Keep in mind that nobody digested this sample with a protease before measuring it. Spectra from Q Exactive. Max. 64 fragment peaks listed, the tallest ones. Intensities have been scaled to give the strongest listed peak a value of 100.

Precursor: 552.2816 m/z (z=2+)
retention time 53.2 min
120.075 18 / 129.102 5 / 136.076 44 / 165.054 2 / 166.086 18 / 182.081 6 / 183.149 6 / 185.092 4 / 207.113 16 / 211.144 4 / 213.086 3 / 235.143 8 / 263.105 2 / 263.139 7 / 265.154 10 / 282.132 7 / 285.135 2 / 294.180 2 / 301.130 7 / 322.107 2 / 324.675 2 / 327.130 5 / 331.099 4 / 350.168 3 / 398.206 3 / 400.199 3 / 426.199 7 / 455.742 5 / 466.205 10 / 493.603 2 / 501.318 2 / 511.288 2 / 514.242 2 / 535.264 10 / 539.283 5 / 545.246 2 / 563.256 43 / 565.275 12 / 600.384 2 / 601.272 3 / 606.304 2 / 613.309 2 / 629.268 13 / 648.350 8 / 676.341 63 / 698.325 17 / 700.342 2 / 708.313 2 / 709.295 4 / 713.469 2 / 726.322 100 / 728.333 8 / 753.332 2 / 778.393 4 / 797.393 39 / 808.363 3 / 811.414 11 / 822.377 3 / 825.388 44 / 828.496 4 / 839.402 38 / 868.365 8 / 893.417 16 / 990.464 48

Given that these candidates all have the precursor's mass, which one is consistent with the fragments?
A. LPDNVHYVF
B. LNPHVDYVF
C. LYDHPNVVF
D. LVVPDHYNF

Option A: LPDNVHYVF.

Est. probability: 0.99
Fragment matches:
  166.086 y1
  265.154 y2
  565.275 y4
  778.393 y6
  893.417 y7
  990.464 y8
  211.144 b2
  539.283 b5
  676.341 b6
  839.402 b7
  822.377 b7-NH3
  183.149 a2
  511.288 a5
  648.350 a6
  811.414 a7
  327.130 int(PDN)
  400.199 int(VHY)
  426.199 int(PDNV)
  466.205 int(DNVH)
  514.242 int(NVHY)
  563.256 int(PDNVH)
  726.322 int(PDNVHY)
  136.076 imm Y